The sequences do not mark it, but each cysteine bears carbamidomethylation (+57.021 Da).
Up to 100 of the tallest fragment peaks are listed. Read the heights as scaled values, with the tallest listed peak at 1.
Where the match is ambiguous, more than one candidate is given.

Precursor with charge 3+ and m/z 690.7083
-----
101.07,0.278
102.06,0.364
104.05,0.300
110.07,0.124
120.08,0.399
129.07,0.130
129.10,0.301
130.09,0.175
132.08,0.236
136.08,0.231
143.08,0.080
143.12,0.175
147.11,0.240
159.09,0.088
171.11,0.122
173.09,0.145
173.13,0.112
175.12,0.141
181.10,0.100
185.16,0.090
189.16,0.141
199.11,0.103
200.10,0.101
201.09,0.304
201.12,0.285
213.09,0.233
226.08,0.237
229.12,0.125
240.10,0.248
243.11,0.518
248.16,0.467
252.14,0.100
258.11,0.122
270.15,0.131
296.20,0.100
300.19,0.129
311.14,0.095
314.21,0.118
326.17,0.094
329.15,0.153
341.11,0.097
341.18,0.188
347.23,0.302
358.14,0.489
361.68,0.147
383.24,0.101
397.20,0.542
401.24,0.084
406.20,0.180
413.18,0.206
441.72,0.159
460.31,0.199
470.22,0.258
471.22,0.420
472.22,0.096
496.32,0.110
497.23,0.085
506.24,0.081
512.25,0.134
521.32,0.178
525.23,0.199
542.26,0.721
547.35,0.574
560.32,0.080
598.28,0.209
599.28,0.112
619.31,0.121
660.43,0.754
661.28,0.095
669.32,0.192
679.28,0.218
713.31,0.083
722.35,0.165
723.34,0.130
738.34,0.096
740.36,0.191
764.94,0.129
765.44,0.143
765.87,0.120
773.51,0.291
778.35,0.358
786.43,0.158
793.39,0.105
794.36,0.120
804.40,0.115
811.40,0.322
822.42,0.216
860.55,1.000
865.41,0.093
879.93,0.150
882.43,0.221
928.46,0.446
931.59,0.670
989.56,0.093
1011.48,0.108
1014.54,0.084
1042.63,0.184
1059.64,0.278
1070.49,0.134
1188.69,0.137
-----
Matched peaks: Imm-Q (101.07); Imm-E (102.06); y1-H2O (129.10); y1-NH3 (130.09); int(AA) (143.08); y1 (147.11); int(PT-CO) (171.11); int(TA) (173.09); int(SI-CO) (173.13); int(PT-H2O) (181.10); int(PT) (199.11); int(QA) (200.10); int(AE) (201.09); int(SI) (201.12); b2-NH3 (226.08); int(DL) (229.12); int(EQ-H2O) (240.10); b2 (243.11); y2 (248.16); int(APT-H2O) (252.14); int(EQ) (258.11); int(APT) (270.15); int(SIL-H2O) (296.20); int(SLV) (300.19); int(AEQ-H2O) (311.14); int(SIL) (314.21); int(AEQ) (329.15); b3-NH3 (341.11); int(APTA) (341.18); y3 (347.23); b3 (358.14); int(SILS) (401.24); y4 (460.31); int(PTAAE) (470.22); b4 (471.22); y10-H2O 2+ (521.32); b5-NH3 (525.23); b5 (542.26); y5 (547.35); int(PTAAEQ) (598.28); y6 (660.43); b7-H2O (722.35); b7 (740.36); y15 2+ (764.94); y15 2+ M+1 (765.44); y7 (773.51); b8-H2O (793.39); b8 (811.40); y8 (860.55); b9-NH3 (865.41); b9 (882.43); y9 (931.59); b10 (1011.48); y10-NH3 (1042.63); y10 (1059.64); y11 (1188.69)
Match: NQDLAPTAAEQASILSLVTK 0.99
Calculated mass: 2069.1004 Da | Precursor mass error: +1.3 ppm | Matched intensity: 66% | Cleavages seen: 17 of 19 | From protein: Interleukin enhancer binding factor 2 (ILF2, A0A8V1A7Y0) | Precursor neutral mass: 2069.103 Da | Stretches of unproven order: N1-Q2, P6-T7

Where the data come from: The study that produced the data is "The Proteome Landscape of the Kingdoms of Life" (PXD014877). Experimental condition: organism: Gallus gallus; fraction: high-pH fraction 7. Digest: trypsin. Fragmentation was carried out by HCD, with Q Exactive as the instrument.